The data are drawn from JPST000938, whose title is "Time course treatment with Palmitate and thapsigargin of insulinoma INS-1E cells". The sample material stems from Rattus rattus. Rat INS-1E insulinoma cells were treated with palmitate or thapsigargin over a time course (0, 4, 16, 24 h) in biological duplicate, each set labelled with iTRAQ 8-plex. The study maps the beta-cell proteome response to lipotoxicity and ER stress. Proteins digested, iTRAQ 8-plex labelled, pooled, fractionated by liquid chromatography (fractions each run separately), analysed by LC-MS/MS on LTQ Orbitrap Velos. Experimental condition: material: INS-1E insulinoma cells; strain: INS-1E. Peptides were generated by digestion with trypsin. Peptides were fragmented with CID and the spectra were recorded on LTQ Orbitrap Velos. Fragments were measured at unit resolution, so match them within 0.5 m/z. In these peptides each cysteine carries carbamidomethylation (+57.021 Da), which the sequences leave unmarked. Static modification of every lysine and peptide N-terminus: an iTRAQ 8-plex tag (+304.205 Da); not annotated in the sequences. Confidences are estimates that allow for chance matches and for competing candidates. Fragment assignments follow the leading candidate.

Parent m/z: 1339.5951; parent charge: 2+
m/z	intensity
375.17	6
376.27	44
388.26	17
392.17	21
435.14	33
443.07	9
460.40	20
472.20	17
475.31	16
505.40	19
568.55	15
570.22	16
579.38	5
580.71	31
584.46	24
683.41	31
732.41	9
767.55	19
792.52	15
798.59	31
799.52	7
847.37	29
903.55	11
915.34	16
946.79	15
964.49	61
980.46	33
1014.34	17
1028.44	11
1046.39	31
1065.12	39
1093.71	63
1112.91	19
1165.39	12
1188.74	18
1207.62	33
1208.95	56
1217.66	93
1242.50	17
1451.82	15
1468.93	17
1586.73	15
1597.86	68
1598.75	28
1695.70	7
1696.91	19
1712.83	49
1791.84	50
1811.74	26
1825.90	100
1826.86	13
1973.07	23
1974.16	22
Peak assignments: [(1586.73, "y(13)"), (376.27, "b(1) +A"), (475.31, "b(2) +V"), (683.41, "b(4) +HA"), (798.59, "b(5) +D"), (1597.86, "b(11)"), (1712.83, "b(12) +D"), (1825.90, "b(13) +L"), (1973.07, "b(14) +F"), (1188.74, "b(8)-H2O"), (1451.82, "b(10)-NH3"), (1695.70, "b(12)-NH3"), (584.46, "a(3)"), (799.52, "b(5) isotope"), (1598.75, "b(11) isotope"), (1826.86, "b(13) isotope"), (1974.16, "b(14) isotope")]
Peptide call: AVHADFFNDFEDLFDDDDVQ
ID confidence: very strong
Runners-up: none
Mods: only the fixed ones
Theoretical neutral mass: 2677.1763 Da
Intensity explained: 36%
Cleavages seen: 9 of 19
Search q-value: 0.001